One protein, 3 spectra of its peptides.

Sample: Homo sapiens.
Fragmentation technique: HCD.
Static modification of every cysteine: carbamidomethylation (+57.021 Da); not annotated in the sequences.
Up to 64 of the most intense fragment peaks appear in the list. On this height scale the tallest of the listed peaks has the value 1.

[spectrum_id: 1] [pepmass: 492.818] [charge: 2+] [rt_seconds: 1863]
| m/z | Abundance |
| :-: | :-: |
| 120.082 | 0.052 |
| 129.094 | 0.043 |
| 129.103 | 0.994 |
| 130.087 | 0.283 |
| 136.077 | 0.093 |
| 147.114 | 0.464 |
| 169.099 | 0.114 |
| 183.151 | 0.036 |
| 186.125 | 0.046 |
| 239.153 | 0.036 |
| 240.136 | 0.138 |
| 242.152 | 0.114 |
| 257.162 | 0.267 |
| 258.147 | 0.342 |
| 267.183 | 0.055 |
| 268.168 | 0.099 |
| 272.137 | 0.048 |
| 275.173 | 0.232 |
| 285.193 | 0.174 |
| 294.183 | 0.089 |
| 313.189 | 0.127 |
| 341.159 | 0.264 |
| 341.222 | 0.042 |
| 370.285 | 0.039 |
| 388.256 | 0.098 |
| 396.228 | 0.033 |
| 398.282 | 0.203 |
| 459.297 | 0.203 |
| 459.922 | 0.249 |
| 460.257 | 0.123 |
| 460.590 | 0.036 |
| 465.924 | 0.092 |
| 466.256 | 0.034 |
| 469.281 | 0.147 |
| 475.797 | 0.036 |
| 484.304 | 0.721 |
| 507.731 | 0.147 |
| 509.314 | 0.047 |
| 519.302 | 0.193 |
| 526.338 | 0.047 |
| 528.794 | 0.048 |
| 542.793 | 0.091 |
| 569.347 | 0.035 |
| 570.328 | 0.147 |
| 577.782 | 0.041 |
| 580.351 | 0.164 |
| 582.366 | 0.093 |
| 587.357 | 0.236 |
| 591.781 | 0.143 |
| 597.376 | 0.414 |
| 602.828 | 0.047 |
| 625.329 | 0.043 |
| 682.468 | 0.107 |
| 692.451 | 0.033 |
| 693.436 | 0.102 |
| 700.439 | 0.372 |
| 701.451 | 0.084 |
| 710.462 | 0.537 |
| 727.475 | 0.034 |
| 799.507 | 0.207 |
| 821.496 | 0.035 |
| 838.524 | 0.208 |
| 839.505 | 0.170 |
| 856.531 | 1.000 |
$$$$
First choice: KGVIQAIQK [confident]
Peaks accounted for: {"y(1) +K": 147.114, "y(2) +Q": 275.173, "y(3) +I": 388.256, "y(4) +A": 459.297, "y(5) +Q": 587.357, "y(5)++": 294.183, "y(6) +I": 700.439, "y(7) +V": 799.507, "y(8) +G": 856.531, "b(2) +KG": 186.125, "b(3) +V": 285.193, "b(4) +I": 398.282, "b(5) +Q": 526.338, "b(6) +A": 597.376, "b(7) +I": 710.462, "b(8) +Q": 838.524, "y(1)-H2O": 129.103, "y(1)-NH3": 130.087, "y(2)-H2O": 257.162, "y(2)-NH3": 258.147, "y(5)-NH3": 570.328, "y(8)-NH3": 839.505, "b(2)-NH3": 169.099, "b(3)-H2O": 267.183, "b(3)-NH3": 268.168, "b(5)-NH3": 509.314, "b(6)-NH3": 580.351, "b(7)-H2O": 692.451, "b(7)-NH3": 693.436, "b(8)-NH3": 821.496, "a(4)": 370.285, "a(7)": 682.468, "prec-NH3++": 484.304, "int. IQ": 242.152, "int. IQA": 313.189, "int. VIQ": 341.222}

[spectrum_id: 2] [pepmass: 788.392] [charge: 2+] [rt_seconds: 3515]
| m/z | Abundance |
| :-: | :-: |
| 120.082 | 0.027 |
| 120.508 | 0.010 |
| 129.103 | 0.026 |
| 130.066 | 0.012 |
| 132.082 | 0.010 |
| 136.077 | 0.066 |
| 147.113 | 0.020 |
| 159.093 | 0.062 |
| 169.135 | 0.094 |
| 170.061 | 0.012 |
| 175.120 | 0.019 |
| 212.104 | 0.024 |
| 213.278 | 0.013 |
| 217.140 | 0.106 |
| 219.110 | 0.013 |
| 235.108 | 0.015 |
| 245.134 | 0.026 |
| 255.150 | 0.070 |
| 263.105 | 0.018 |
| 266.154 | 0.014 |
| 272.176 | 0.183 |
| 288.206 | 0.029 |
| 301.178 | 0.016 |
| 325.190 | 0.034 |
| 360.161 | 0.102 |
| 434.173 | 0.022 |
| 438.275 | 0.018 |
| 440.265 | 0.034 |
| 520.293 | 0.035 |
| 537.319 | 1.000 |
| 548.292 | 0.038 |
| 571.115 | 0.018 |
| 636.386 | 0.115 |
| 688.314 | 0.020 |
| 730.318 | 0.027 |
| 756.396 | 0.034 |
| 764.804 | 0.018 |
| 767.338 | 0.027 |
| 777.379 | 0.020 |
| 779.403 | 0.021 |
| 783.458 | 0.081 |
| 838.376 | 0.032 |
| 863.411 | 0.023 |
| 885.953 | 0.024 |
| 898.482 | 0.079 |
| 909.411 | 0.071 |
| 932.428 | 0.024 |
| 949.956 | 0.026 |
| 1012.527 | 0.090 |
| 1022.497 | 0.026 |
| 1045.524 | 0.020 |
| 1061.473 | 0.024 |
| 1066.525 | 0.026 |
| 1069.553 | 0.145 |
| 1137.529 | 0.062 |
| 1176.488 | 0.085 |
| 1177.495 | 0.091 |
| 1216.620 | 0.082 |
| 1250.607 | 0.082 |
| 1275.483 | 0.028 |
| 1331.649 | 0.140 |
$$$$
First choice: LMDFGNDFVPPAPR [confident]
Peaks accounted for: {"y(1) +R": 175.120, "y(2) +P": 272.176, "y(4) +PA": 440.265, "y(5) +P": 537.319, "y(6) +V": 636.386, "y(7) +F": 783.458, "y(8) +D": 898.482, "y(9) +N": 1012.527, "y(10) +G": 1069.553, "y(11) +F": 1216.620, "y(12) +D": 1331.649, "b(2) +LM": 245.134, "b(3) +D": 360.161, "y(2)-NH3": 255.150, "y(5)-NH3": 520.293, "a(2)": 217.140, "int. DF-CO": 235.108, "int. DF": 263.105, "int. PPA": 266.154, "int. DFGN": 434.173, "imm F": 120.082}

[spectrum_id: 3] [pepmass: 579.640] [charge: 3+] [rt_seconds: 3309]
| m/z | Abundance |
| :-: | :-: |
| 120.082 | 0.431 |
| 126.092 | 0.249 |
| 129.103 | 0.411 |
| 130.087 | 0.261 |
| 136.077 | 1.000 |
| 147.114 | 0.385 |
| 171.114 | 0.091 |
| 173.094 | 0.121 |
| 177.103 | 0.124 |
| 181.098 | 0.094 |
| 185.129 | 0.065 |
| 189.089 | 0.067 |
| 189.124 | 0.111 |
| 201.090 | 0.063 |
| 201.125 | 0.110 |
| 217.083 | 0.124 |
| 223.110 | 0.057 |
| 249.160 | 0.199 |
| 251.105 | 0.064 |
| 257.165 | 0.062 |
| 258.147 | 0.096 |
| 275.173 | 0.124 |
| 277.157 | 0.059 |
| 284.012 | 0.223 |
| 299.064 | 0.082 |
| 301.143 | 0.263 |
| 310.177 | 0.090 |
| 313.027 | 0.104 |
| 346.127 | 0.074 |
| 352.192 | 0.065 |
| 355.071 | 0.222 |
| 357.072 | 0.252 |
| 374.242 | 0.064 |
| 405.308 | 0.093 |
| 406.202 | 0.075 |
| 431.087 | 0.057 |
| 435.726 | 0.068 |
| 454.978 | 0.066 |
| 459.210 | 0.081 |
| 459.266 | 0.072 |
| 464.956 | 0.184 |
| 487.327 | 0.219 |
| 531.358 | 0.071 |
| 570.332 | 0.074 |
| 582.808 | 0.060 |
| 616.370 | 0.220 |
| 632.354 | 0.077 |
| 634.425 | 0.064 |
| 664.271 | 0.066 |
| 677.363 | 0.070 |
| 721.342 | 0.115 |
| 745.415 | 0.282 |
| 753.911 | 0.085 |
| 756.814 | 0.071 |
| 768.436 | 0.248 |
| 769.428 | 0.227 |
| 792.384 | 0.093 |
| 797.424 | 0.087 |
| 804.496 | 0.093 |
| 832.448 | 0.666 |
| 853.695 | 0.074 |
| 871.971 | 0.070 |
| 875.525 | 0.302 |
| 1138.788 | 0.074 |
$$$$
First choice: YLESEVAISEELVQK [confident]
Peaks accounted for: {"y(1) +K": 147.114, "y(2) +Q": 275.173, "y(3) +V": 374.242, "y(4) +L": 487.327, "y(5) +E": 616.370, "y(6) +E": 745.415, "y(7) +S": 832.448, "b(2) +YL": 277.157, "b(3) +E": 406.202, "b(6) +SEV": 721.342, "b(7) +A": 792.384, "y(1)-H2O": 129.103, "y(1)-NH3": 130.087, "y(2)-H2O": 257.165, "y(2)-NH3": 258.147, "a(2)": 249.160, "int. ESE": 346.127, "int. LESE": 459.210, "imm Y": 136.077}

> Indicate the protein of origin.
Reticulon-4 (RTN4, Q9NQC3).

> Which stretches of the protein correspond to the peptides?
LMDFGNDFVPPAPR (78-91), KGVIQAIQK (1058-1066), YLESEVAISEELVQK (1076-1090).

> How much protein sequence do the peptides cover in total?
Of 1192 residues, they cover 38 (3%).